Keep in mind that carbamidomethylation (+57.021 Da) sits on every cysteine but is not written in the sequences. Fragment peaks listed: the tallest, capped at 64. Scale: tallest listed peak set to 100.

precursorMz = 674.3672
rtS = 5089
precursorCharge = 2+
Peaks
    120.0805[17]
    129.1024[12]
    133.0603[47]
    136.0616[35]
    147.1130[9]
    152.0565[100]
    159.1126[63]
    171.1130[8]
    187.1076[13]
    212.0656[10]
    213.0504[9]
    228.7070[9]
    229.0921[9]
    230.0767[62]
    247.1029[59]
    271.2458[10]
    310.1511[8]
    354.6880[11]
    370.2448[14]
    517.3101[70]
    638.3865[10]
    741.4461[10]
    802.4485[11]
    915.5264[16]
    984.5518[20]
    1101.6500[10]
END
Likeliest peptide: KGIAFPTSISVNN
Assignment confidence: secure
Modifications: none
Formula: C60H98N16O19
Theoretical neutral mass: 1346.7194 Da
Precursor mass error: +0.3 ppm
Intensity explained: 63%
Protein match: Proliferation-associated protein 2G4 (PA2G4, Q9UQ80)
Cleavage: one end was not made by the enzyme
Fragment ions: 517.3101 is b5, 159.1126 is internal SV-CO, 230.0767 is y2-NH3, 247.1029 is y2, 133.0603 is y1, 984.5518 is b10-H2O, 120.0805 is Imm-F, 915.5264 is b9, 370.2448 is b4, 187.1076 is internal SV, 802.4485 is b8, 229.0921 is y2-H2O, 171.1130 is internal GI

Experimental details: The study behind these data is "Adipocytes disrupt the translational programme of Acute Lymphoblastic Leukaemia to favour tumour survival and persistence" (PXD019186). The sample was taken from Homo sapiens. Recorded for this sample: strain: Nalm-6; material: leukaemia cells isolated from co-culture; health: acute lymphoblastic leukaemia; medium: RPMI 1640 with 10% FBS; extract: phosphopeptides (TiO2 enrichment). Protease used: trypsin. Run on Q Exactive, fragmented with HCD.